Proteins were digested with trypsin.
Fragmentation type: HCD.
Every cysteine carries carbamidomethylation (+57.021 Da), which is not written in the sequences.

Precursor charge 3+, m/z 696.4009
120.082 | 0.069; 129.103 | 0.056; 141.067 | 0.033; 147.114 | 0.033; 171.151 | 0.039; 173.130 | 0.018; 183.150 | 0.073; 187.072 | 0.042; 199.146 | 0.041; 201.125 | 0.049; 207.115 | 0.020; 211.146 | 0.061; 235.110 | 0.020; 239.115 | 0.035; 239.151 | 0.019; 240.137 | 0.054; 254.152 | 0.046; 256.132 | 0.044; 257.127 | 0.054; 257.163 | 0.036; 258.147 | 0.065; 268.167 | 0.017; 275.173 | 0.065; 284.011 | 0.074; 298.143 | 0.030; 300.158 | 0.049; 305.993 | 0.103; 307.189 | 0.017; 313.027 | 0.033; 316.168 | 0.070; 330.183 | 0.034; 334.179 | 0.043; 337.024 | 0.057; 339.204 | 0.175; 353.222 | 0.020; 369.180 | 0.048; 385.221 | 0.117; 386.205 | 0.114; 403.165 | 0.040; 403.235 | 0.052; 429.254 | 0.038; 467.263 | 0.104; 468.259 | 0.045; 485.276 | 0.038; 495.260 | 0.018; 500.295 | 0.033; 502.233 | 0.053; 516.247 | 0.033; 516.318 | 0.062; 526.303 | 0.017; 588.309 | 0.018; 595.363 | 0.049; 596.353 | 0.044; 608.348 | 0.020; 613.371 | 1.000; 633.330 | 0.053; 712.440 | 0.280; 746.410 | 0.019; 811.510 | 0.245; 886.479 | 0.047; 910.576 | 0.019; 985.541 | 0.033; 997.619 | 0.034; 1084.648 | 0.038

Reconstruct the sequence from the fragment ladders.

The precursor at m/z 696.4009 with charge 3+ has a neutral mass of 2086.181 Da.

Starting from water plus a proton (19.018), the y series reads from the C-terminus:
y1 147.114: +128.096 = K
y2 275.173: +128.059 = Q
y3 403.235: +128.062 = Q
y4 516.318: +113.083 = L/I
y5 613.371: +97.053 = P
y6 712.440: +99.069 = V
y7 811.510: +99.070 = V
y8 910.576: +99.066 = V
y9 997.619: +87.043 = S
y10 1084.648: +87.029 = S
Going from the last y ion to the whole peptide (MH+): 1002.54 = an unassigned stretch

b series, reading in from the N-terminus, initial value a proton (1.007):
b? 187.072: +186.065 = perhaps W, or A + D, or E + G (order unknown)
b? 300.158: +113.086 = L/I
b? 633.330: +333.172 = an unassigned stretch
b? 746.410: +113.080 = L/I

Given the precursor mass, the b ion at 746.410 and the y ion at 1084.648 break bonds that are 257.14 apart: perhaps E + K, or R + T (order unknown)

Partial sequence: (186.065 Da)L(333.172 Da)L(257.14 Da)SSVVVPLQQK. I and L are not distinguished.

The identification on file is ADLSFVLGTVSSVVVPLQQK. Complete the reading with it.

- AD: calculated 186.064, observed 186.065
- SFV: calculated 333.169, observed 333.172
- GTV: calculated 257.138, observed 257.14
Its calculated mass is 2086.167 Da, and the precursor gives 2086.181.

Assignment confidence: 99%
Labelled peaks: 147.114 -> y1, 275.173 -> y2, 403.235 -> y3, 516.318 -> y4, 613.371 -> y5, 307.189 -> y5^2, 712.440 -> y6, 811.510 -> y7, 910.576 -> y8, 997.619 -> y9, 1084.648 -> y10, 187.072 -> b2, 300.158 -> b3, 633.330 -> b6, 746.410 -> b7, 129.103 -> y1-H2O, 257.163 -> y2-H2O, 258.147 -> y2-NH3, 385.221 -> y3-H2O, 386.205 -> y3-NH3, 369.180 -> b4-H2O, 516.247 -> b5-H2O, 886.479 -> b9-H2O, 985.541 -> b10-H2O, 171.151 -> internal VV-CO, 173.130 -> internal LS-CO, 183.150 -> internal PL-CO, 199.146 -> internal VV, 201.125 -> internal LS, 207.115 -> internal SF-CO, 211.146 -> internal PL, 235.110 -> internal SF, 257.127 -> internal QQ, 316.168 -> internal SFV-H2O, 334.179 -> internal SFV, 339.204 -> internal PLQ, 467.263 -> internal PLQQ, 120.082 -> immonium F